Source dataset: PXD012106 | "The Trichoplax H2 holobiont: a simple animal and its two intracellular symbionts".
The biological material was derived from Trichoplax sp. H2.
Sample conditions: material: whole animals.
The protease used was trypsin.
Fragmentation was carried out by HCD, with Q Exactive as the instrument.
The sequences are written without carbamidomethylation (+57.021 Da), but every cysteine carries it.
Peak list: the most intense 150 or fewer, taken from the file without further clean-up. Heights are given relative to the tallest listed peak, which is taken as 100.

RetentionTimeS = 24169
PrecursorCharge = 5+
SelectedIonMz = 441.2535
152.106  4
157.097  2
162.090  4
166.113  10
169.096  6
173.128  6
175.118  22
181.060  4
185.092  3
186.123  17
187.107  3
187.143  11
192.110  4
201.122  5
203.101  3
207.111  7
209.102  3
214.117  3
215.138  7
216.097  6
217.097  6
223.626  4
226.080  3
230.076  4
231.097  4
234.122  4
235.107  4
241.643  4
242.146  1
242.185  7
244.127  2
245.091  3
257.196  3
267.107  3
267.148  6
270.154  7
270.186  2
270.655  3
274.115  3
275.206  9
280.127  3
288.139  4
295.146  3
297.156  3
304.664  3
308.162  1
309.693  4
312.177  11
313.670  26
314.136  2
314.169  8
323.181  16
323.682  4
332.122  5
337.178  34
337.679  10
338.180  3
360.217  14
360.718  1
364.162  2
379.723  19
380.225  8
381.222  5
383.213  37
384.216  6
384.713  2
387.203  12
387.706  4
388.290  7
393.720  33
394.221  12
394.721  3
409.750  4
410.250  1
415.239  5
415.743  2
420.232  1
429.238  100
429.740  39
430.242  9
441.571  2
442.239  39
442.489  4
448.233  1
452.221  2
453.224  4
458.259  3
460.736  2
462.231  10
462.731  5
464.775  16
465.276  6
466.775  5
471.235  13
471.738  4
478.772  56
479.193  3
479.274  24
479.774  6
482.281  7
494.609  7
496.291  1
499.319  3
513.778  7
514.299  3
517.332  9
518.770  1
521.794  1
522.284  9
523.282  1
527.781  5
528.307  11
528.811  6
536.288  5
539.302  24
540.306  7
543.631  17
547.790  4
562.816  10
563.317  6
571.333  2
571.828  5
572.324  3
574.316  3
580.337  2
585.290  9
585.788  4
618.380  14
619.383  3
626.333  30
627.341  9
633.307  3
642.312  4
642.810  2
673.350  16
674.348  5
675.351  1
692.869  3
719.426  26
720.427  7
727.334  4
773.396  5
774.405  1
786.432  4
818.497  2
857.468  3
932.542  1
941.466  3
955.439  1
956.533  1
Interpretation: LRHEHIAVVSQNVTTELKK
P(correct): 0.99
Also possible: none
Explained intensity: 53% | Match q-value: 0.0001 | Protein match: Syntaxin-binding protein 1 (TRIADDRAFT_20443, B3RPC7) | Measured neutral mass: 2201.231 Da | Order not fixed by the main ion series: L1-E4
Explained peaks:
ion	m/z
b7^2	429.238
b8^2	478.772
b7^2 M+1	429.740
y10^3	383.213
b5^2	337.178
b6^2	393.720
y6	719.426
b8^2 M+1	479.274
internal NV-CO	186.123
b5	673.350
y5	618.380
y6^2	360.217
b6^2 M+1	394.221
b9^2	528.307
b10-H2O^2	562.816
b5^2 M+1	337.679
b7^2 M+2	430.242
y2	275.206
y9-NH3^2	522.284
y4	517.332
internal LK	242.185
y3	388.290
y6 M+1	720.427
b8^2 M+2	479.774
internal VT-CO	173.128
internal SQ	216.097
internal VS-H2O	169.096
b10-H2O^2 M+1	563.317
b9^2 M+1	528.811
y8^2	466.775
b4	536.288
b5 M+1	674.348
internal VT	201.122
b10^2	571.828
y7^2	409.750
b6	786.432
internal TE	231.097
y5^2	309.693
internal TT	203.101
b7	857.468
internal TT-H2O	185.092
y2-H2O	257.196
b10^2 M+1	572.324
internal NV	214.117
b12^2	692.869
y8-NH3^2	458.259
internal HE	267.107
y10^2	574.316
b6^2 M+2	394.721
b5^2 M+2	338.180
internal VS	187.107
y4-H2O	499.319
y5 M+1	619.383
b6-H2O^2	384.713
y7	818.497
y8	932.542
y6^2 M+1	360.718
b5 M+2	675.351
y9-H2O^2	521.794
b7-H2O^2	420.232
y7^2 M+1	410.250
b8	956.533
Probable co-eluting peptide: LTGKHETSSIDNFFSGVAHR (5+), giving y1 175.118, b2 215.138, y2 312.177, y4 482.281, y5 539.302, y6 626.333, y7 773.396, b9 941.466